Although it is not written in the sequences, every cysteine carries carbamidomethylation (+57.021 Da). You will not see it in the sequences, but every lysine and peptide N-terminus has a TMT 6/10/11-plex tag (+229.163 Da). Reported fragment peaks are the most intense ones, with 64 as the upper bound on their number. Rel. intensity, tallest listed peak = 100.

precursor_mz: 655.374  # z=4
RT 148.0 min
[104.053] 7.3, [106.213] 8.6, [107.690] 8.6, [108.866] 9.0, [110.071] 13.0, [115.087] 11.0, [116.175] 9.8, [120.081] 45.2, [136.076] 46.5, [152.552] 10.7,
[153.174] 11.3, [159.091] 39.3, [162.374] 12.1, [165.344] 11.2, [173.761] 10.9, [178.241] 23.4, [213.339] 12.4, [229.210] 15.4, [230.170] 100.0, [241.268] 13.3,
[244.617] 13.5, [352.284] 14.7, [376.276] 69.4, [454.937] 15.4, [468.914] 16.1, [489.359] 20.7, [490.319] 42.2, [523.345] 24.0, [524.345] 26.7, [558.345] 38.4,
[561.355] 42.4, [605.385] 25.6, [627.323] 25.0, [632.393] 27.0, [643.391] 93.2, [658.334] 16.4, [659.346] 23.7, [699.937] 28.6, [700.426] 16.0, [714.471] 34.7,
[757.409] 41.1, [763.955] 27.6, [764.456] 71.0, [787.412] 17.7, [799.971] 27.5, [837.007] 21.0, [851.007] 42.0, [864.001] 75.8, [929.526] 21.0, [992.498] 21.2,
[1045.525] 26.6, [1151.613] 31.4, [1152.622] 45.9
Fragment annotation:
* 376.276 = y1 +K
* 490.319 = y2 +N
* 561.355 = y3 +A
* 632.393 = y4 +A
* 643.391 = b7++
* 699.937 = b8++ +L
* 764.456 = b9++ +E
* 799.971 = b10++ +A
* 864.001 = b11++ +Q
* 929.526 = b12++ +M
* 104.053 = imm(M)
* 230.170 = intact tag
Proposed peptide: LEIDLKDLEAQMEAANK (0.99)
Modified residues: only the fixed ones | Chemical formula: C106[13C]12H199N24[15N]3O36S | Calculated monoisotopic mass: 2617.4605 Da | Share of listed intensity explained: 40% | Backbone bonds with an ion: 10 of 16 | Precursor neutral mass: 2617.467 Da | Order not shown by the fragments: L1-D7

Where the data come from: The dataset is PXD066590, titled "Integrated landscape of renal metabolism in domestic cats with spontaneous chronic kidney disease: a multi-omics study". The sample originates from Felis catus. Sample details: material: kidney medulla. Proteolysis was carried out with trypsin. Spectra from Orbitrap Fusion Lumos.